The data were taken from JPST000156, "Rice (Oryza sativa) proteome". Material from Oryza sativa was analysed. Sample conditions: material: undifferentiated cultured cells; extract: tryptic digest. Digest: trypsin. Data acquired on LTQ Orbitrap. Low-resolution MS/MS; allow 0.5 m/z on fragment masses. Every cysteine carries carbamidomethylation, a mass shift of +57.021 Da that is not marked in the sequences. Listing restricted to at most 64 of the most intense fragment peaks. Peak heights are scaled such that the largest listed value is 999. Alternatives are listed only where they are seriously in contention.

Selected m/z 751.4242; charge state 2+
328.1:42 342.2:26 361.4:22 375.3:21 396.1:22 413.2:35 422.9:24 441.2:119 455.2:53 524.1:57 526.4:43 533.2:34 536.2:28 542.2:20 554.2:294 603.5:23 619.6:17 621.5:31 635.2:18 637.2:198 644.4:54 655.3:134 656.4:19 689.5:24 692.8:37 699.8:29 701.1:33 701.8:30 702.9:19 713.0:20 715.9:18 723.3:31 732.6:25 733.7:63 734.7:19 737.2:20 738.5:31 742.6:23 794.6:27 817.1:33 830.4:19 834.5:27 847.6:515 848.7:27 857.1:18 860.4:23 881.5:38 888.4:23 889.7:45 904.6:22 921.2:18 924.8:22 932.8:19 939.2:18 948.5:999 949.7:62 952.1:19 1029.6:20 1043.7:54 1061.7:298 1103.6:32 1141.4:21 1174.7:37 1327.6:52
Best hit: VDLLITPEFLWR (confident)
Mods: none
Molecular formula: C73H112N16O18
Monoisotopic mass: 1500.8341 Da
Precursor error: -0.1 ppm
Explained intensity: 73%
Bond coverage: 9 of 11
Residues the ladder does not order: P7-E8, F9-L10
What each peak is: 621.5 -> y4+; 847.6 -> y6+; 948.5 -> y7+; 1061.7 -> y8+; 1174.7 -> y9+; 644.4 -> y10++; 701.8 -> y11++; 328.1 -> b3+; 441.2 -> b4+; 554.2 -> b5+; 655.3 -> b6+; 881.5 -> b8+; 1141.4 -> b10+; 1327.6 -> b11+; 1043.7 -> y8-H2O+; 536.2 -> b5-H2O+; 637.2 -> b6-H2O+; 413.2 -> a4+; 526.4 -> a5+; 742.6 -> p-H2O++; 656.4 -> b6+ iso1; 848.7 -> y6+ iso1